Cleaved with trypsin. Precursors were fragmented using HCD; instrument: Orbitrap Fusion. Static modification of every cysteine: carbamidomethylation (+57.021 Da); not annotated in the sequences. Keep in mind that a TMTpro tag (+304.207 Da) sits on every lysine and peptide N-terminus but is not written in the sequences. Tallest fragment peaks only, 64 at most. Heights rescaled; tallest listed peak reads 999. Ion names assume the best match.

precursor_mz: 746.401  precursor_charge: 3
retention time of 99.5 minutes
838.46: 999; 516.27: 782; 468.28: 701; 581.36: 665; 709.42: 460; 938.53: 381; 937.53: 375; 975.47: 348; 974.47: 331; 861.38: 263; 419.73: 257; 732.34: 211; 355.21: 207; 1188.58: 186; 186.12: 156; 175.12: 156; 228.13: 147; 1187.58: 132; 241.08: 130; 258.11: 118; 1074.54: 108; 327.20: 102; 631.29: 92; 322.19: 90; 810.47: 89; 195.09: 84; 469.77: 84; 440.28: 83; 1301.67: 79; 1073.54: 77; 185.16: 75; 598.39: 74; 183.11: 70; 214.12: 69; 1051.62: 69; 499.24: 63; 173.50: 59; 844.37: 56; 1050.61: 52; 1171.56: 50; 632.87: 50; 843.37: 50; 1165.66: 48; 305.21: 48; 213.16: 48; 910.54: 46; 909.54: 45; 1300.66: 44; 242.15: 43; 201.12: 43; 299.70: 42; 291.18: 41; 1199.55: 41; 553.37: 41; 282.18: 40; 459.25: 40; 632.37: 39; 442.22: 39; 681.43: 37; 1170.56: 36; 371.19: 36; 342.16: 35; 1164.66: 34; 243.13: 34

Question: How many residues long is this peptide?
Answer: Number of residues: 16.

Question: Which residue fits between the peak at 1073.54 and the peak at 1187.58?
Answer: With a residue mass of 114.04, asparagine (N) matches the gap of 114.04.

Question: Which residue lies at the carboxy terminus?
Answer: Arginine, written R.

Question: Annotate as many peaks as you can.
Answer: y1 +R at 175.12; y2 +F at 322.19; y3 +H at 459.25; y4 +G at 516.27; y5 +D at 631.29; y6 +T at 732.34; y7 +E at 861.38; y8 +L at 974.47; y9 +V at 1073.54; y10 +N at 1187.58; y11 +I at 1300.66; b1 +Y at 468.28; b2 +L at 581.36; b3 +Q at 709.42; b4 +E at 838.46; b5 +V at 937.53; b6 +I at 1050.61; b7 +N at 1164.66; y3-NH3 at 442.22; y4-NH3 at 499.24; y7-H2O at 843.37; y10-NH3 at 1170.56; a1 at 440.28; a2 at 553.37; a3 at 681.43; a4 at 810.47; a5 at 909.54; int. VI-CO at 185.16; int. NV-CO at 186.12; int. GH at 195.09; int. VI at 213.16; int. NV at 214.12; int. IN at 228.13; int. LQ at 242.15; int. LE at 243.13; int. QE at 258.11; int. VIN at 327.20; int. GHF at 342.16; int. LQE at 371.19; cleaved tag at 305.21; a5 isotope at 910.54; b5 isotope at 938.53; y8 isotope at 975.47; b7 isotope at 1165.66; y10-NH3 isotope at 1171.56; y10 isotope at 1188.58

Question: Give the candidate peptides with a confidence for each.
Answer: YLQEVINVLETDGHFR - confident

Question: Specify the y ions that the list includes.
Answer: y1, y2, y3, y4, y5, y6, y7, y8, y9, y10 and y11.

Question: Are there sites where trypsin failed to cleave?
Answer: No missed cleavages.

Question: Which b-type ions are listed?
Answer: b1, b2, b3, b4, b5, b6 and b7.